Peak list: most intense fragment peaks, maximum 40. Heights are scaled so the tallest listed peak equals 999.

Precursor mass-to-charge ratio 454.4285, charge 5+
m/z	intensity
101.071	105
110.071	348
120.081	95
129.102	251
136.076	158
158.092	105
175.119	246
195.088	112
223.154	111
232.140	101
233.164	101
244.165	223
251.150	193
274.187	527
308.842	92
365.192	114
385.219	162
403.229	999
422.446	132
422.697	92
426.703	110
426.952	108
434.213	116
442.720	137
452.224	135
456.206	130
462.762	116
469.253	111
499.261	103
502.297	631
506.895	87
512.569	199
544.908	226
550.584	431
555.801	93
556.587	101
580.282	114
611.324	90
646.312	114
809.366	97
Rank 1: ETKN[+0.9840]SHQNKGHYQNVVEVR
Est. probability: 0.35
Close rivals: ETKNSHQN[+0.9840]KGHYQNVVEVR, probability 0.20; ETKNSHQNKGHYQ[+0.9840]NVVEVR, probability 0.10; ETKNSHQ[+0.9840]NKGHYQNVVEVR, probability 0.10; something else, probability 0.25
Localization is not certain.
Peaks accounted for (best match): 403.229: y3, 502.297: y4, 274.187: y2, 110.071: H immonium, 175.119: y1, 385.219: y3-H2O, 136.076: Y immonium, 456.206: b4-H2O, 195.088: int GH, 158.092: y1-NH3, 101.071: Q immonium, 556.587: b14³⁺

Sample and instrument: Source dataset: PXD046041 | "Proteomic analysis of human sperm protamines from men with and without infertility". Taxonomy: Homo sapiens. Sample details: material: sperm; extract: acid-extracted protamines, gel bands of protamine 1 and 2. The protein sample was treated with trypsin for digestion. Instrument used: Orbitrap Fusion Lumos.